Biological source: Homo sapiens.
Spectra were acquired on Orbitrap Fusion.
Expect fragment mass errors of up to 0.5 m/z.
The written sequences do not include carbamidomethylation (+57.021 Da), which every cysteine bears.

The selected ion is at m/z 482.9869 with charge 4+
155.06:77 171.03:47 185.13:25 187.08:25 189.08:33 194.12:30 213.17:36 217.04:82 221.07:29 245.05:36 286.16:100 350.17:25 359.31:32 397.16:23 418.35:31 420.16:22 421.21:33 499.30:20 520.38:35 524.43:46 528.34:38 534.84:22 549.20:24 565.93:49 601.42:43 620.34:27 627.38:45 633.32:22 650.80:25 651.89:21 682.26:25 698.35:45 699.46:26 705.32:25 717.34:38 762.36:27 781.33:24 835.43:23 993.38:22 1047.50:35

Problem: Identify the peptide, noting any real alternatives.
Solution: TDEEGK(+8.01)DVPDHAVLEMK(+8.01) (0.99)

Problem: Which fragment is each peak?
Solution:
| m/z | ion |
|---|---|
| 155.06 | y1 |
| 286.16 | y2 |
| 528.34 | y4 |
| 627.38 | y5 |
| 698.35 | y6 |
| 835.43 | y7 |
| 418.35 | y7 2+ |
| 1047.50 | y9 |
| 524.43 | y9 2+ |
| 421.21 | y11 3+ |
| 217.04 | b2 |
| 397.16 | y3-H2O |
| 189.08 | a2 |
| 350.17 | y9 3+ or y6 2+ |

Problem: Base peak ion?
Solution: The ion observed at m/z 286.16 is y2. It represents the last 2 residues (MK), charge 1+.